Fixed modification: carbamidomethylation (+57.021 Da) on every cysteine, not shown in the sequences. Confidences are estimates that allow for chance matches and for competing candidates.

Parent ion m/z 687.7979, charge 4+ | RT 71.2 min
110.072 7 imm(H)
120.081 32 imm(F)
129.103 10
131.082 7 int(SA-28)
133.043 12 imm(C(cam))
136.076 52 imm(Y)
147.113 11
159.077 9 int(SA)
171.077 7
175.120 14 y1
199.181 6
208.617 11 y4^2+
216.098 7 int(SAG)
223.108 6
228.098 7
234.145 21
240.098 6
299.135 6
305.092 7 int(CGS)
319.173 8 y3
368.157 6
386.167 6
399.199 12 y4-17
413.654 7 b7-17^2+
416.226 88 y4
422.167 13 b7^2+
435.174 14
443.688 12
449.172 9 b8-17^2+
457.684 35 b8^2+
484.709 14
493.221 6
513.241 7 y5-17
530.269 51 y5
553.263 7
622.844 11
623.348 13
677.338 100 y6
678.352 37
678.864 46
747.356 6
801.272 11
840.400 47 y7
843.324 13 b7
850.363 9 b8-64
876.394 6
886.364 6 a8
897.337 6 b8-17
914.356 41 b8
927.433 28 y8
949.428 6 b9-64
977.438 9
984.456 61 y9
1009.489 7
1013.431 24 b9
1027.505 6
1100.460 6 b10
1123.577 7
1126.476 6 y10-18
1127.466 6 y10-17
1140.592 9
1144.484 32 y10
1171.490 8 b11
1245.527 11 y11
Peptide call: INHM(ox)CGNAVSAGTSSTCGSYFNPGSR
P(correct): 0.99
Next best: none close
Molecular formula: C110H170N36O41S3 | Explained intensity: 72% | Bond coverage: 15 of 25

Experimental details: The biological source of the sample is Homo sapiens. Recorded for this sample: material: stimulated saliva; extract: LysC and trypsin digest; method: nano-LC C18 reversed phase, Q Exactive HF, top12 DDA HCD. MS/MS fragmentation: HCD.